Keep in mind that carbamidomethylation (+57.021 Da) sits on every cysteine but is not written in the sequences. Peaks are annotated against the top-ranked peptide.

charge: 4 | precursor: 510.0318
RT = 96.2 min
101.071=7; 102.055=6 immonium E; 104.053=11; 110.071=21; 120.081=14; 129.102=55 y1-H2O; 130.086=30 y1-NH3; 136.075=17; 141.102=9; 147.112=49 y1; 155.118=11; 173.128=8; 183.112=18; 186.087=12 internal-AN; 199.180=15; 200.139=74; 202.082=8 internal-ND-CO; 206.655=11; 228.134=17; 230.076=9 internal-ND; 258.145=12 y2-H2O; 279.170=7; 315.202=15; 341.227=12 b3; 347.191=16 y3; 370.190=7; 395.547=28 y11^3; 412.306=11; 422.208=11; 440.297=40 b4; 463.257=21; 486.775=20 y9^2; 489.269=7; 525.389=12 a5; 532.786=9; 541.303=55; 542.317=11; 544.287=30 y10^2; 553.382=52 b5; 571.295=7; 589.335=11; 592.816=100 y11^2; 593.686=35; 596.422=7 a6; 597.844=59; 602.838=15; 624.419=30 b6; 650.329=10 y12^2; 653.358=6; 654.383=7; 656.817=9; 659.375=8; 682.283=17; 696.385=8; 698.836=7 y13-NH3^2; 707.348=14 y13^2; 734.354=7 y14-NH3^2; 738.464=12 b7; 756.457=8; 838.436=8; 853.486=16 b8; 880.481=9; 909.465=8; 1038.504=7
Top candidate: ARIVLANDPDADRLAVAEK - confident, 99%
Calculated mass: 2036.1015 Da | Share of listed intensity explained: 49% | Bond coverage: 10 of 18 | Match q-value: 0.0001 | Protein: Phosphopentomutase (PGM2, Q96G03) | Protein's organism: Homo sapiens | Neutral mass: 2036.098 Da

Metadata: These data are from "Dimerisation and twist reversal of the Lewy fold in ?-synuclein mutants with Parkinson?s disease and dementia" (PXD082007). Origin (species): Homo sapiens. Proteins were proteolysed with trypsin. How were the ions fragmented? By HCD.